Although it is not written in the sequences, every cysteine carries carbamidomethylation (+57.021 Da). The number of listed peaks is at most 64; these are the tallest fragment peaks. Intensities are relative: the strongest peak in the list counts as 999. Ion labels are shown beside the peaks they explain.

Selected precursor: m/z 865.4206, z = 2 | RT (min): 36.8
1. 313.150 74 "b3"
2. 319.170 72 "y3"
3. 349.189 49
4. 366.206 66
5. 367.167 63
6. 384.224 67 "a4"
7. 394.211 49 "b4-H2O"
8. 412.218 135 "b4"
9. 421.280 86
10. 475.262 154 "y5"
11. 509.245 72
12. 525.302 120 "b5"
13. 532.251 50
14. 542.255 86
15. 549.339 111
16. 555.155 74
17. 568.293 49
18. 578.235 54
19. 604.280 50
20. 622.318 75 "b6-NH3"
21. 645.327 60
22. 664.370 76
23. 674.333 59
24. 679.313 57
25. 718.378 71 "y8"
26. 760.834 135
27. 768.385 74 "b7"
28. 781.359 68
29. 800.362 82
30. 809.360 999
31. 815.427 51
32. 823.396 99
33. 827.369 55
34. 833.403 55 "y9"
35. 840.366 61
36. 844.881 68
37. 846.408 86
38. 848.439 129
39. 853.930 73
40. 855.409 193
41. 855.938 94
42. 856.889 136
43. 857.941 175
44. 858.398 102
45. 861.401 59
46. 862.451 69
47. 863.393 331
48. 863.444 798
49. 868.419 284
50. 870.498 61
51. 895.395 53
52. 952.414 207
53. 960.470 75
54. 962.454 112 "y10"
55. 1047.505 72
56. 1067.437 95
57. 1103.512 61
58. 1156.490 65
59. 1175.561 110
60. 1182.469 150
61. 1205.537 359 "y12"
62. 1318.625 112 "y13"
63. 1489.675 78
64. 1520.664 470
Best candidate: (+26)-QGTVINEEDSGVGVSGR (prob. 90%)
Modifications: an acetaldehyde adduct on the N-terminus | Error: -0.7 ppm | Explained intensity: 19% | Order not fixed by the main ion series: Q1-T3, N6-E7, S10-V12, G13-V14, S15-R17

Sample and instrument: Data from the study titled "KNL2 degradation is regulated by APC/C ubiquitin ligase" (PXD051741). Sample organism: Arabidopsis thaliana. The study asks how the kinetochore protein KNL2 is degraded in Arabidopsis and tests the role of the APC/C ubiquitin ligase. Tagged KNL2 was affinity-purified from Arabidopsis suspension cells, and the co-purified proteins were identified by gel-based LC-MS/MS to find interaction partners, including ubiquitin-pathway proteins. Experimental condition: extract: IgG bead affinity purification, in-gel tryptic digest. Proteolysis: trypsin. The peptides were measured on maXis.